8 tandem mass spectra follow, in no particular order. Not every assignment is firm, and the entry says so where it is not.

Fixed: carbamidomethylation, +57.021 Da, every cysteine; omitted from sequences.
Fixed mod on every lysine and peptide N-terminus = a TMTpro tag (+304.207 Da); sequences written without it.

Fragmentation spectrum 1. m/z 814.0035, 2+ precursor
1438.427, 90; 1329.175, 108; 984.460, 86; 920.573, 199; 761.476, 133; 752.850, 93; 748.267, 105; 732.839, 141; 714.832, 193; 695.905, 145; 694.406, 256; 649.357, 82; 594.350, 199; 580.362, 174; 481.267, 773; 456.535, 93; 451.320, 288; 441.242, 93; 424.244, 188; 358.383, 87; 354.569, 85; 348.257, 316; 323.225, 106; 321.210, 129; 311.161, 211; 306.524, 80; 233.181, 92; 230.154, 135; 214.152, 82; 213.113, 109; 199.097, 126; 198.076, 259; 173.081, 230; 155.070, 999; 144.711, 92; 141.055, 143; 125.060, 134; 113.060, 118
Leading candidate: unassigned

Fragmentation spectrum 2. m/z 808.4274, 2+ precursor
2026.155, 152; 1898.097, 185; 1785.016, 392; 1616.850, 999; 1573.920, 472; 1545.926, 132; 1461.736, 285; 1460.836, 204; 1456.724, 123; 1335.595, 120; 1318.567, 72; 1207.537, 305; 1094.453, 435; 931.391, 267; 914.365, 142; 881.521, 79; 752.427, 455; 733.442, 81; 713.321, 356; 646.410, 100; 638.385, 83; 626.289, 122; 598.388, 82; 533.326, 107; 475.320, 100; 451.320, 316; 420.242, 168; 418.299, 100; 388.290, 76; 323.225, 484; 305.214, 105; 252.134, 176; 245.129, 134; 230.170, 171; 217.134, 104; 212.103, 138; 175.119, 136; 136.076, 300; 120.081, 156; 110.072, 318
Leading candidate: no confident match

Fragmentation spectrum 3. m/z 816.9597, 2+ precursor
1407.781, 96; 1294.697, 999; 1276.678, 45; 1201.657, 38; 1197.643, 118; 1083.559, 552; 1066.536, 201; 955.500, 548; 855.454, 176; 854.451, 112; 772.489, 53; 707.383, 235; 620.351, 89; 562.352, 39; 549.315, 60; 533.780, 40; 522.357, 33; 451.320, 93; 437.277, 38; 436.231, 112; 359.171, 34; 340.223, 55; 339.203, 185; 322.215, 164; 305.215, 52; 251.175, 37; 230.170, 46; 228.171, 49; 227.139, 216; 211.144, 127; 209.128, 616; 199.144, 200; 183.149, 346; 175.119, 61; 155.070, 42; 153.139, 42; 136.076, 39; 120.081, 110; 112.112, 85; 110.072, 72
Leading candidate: no peptide assigned

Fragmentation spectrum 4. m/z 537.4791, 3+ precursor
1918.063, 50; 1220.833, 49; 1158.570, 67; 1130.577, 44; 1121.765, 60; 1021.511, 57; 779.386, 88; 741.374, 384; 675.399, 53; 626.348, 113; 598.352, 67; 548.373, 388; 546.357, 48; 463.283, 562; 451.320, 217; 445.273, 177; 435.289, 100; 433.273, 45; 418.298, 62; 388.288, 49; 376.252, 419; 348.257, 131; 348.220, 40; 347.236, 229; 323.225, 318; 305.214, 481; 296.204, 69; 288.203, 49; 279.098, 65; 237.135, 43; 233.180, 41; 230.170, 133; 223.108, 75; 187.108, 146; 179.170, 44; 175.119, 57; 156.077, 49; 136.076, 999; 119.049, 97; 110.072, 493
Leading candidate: unknown

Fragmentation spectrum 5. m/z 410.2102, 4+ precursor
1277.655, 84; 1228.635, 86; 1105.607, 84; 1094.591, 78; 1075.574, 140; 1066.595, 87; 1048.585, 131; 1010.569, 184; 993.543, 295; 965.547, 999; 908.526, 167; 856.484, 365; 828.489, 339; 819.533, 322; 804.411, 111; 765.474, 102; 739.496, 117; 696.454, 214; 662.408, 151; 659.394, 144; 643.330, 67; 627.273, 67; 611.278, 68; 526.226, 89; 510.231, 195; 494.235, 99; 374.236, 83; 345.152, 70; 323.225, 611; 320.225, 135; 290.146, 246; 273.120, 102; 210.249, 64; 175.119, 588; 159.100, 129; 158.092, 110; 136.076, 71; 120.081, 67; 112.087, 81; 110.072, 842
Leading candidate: no reliable match

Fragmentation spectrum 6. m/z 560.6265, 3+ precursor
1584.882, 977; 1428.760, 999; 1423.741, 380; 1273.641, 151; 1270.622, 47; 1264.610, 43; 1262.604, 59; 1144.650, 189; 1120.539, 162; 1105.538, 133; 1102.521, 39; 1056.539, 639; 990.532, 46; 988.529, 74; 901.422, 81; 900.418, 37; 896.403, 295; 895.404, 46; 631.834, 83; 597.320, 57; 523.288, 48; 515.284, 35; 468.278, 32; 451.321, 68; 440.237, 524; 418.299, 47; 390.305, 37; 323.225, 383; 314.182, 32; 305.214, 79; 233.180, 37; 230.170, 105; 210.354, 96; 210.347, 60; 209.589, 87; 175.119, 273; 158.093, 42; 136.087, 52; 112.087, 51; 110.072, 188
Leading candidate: no confident match

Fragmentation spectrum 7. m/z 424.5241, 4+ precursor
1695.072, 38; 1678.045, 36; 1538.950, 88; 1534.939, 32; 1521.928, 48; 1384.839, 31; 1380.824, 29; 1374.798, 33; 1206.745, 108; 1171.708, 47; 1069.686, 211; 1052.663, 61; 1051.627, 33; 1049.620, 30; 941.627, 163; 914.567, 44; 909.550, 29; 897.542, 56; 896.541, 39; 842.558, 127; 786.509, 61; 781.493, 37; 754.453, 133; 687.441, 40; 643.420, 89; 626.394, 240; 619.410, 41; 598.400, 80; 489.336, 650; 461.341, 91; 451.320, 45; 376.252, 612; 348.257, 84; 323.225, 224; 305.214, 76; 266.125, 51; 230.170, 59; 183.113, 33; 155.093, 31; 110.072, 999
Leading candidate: no reliable match

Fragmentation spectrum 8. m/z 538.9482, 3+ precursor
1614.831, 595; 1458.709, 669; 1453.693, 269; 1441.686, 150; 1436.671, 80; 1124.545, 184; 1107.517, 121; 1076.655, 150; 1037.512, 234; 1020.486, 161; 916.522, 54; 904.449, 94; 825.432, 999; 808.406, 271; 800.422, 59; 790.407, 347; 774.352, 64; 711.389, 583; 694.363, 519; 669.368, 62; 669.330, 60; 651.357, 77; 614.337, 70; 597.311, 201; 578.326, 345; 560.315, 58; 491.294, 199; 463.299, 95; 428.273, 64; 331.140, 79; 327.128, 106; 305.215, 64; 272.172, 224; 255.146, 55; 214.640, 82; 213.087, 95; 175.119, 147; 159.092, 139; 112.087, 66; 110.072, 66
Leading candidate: no confident match

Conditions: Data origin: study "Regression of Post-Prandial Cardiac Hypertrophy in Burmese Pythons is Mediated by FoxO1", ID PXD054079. The sample was taken from Python bivittatus. Protease: trypsin. Instrument: Q Exactive HF-X. Fragments with a clear isotope pattern were recalculated as singly charged ions.